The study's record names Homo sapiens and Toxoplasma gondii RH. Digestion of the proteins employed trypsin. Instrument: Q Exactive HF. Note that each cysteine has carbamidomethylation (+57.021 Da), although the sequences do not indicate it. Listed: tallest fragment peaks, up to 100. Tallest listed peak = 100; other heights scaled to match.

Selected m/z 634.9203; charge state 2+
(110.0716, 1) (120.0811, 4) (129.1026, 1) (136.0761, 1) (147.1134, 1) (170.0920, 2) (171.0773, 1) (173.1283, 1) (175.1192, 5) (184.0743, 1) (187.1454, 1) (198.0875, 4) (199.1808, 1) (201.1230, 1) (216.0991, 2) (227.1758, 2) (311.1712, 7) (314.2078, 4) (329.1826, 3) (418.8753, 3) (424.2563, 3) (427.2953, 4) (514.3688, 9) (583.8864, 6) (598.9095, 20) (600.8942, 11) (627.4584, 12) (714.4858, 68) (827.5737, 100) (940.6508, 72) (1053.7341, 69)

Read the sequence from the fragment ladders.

The precursor at m/z 634.9203, charge 2+, has a neutral mass of 1267.826 Da.

y series from the C-terminal end, starting value H2O + H+ (19.018):
y1 175.1192: +156.1014 = R
y? 514.3688: +339.2496 = unidentified residues
y? 627.4584: +113.0896 = L/I
y? 714.4858: +87.0274 = S
y? 827.5737: +113.0879 = L/I
y? 940.6508: +113.0771 = L/I
y? 1053.7341: +113.0833 = L/I
Step from the last y ion to MH+: 215.10 = possibly N + T, or Q + S (order not shown)

Reading the b ions from the N-terminus, with a proton (1.007) as the start:
b2 216.0991: +215.0918 = possibly N + T, or Q + S (order not shown)
b3 329.1826: +113.0835 = L/I

Reading, N- to C-terminus: {215.0918}LLLSL{339.2496}R (unresolved stretches are given as masses). Leu and Ile weigh the same, so both are written L.

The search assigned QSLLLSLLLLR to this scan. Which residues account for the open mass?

215.0918 Da is QS, whose residues add up to 215.091.
339.2496 Da is LLL, whose residues add up to 339.252.
Whole peptide: calculated 1267.823 Da, measured 1267.826.

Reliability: 99%
Fragment annotation:
173.1283 → internal SL-CO
175.1192 → y1
198.0875 → b2-H2O
199.1808 → internal LL-CO
201.1230 → internal SL
216.0991 → b2
227.1758 → internal LL
311.1712 → b3-H2O
314.2078 → internal SLL
329.1826 → b3
424.2563 → b4-H2O
427.2953 → internal SLLL
514.3688 → y4
627.4584 → y5
714.4858 → y6
827.5737 → y7
940.6508 → y8
1053.7341 → y9